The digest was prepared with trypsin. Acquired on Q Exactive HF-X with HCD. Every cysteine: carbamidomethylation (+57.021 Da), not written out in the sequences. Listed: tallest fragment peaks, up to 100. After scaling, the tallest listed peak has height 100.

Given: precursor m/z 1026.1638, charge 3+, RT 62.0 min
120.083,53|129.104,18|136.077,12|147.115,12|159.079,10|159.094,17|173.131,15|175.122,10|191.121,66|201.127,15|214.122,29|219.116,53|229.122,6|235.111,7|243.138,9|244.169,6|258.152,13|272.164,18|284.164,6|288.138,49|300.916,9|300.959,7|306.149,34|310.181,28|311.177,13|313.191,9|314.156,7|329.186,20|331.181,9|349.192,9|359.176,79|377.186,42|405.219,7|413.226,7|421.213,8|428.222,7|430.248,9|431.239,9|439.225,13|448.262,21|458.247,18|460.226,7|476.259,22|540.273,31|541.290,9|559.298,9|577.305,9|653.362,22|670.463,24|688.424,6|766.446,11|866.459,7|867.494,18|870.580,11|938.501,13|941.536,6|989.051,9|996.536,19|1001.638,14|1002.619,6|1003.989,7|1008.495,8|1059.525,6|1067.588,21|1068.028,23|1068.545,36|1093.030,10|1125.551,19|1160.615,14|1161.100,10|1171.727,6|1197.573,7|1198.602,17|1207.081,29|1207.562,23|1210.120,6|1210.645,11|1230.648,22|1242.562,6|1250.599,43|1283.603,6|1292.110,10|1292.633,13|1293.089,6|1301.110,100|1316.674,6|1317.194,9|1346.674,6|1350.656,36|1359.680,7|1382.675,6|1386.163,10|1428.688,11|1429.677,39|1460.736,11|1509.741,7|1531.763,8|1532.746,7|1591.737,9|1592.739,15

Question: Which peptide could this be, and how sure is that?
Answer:
#1 AFSAVTSYDGAMTDKATEYAETLLTEYK: confident, 99%

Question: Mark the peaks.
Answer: 1301.110 [y23^2]; 359.176 [b4-H2O]; 191.121 [a2]; 120.083 [immonium F]; 219.116 [b2]; 288.138 [b3-H2O]; 1250.599 [y22^2]; 377.186 [b4]; 1429.677 [y26^2]; 1350.656 [y24^2]; 306.149 [b3]; 540.273 [y4]; 1207.081 [y21^2]; 310.181 [y2]; 1068.028 [y19^2]; 476.259 [b5]; 1230.648 [y10]; 653.362 [y5]; 448.262 [a5]; 1067.588 [y9]; 1125.551 [y20^2]; 996.536 [y8]; 458.247 [b5-H2O]; 272.164 [internal AVT]; 867.494 [y7]; 129.104 [y1-H2O]; 201.127 [internal VT]; 173.131 [internal VT-CO]; 439.225 [y3]; 147.115 [y1]; 136.077 [immonium Y]; 766.446 [y6]; 1460.736 [y12]; 1292.110 [y23-H2O^2]; 1386.163 [y25^2]; 159.079 [internal SA]; 559.298 [b6-H2O]; 349.192 [a4]; 577.305 [b6]; 1531.763 [y13]; 421.213 [y3-H2O]; 235.111 [internal FS]; 1359.680 [y11]; 405.219 [internal FSAV]; 1003.989 [y17^2]; 1059.525 [y19-NH3^2]

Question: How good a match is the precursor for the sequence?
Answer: Using the theoretical m/z of 1026.1496, one obtains an error of +13.8 ppm.

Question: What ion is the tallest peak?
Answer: m/z 1301.110 represents y23^2, namely the last 23 residues (TSYDGAMTDKATEYAETLLTEYK), charge 2+.

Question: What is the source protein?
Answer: Universal stress protein (BTBSAS_10282, A0A1D2JZV5, Brochothrix thermosphacta), residues 46 to 73.

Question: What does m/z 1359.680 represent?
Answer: m/z 1359.680 represents y11, namely the last 11 residues (EYAETLLTEYK), charge 1+.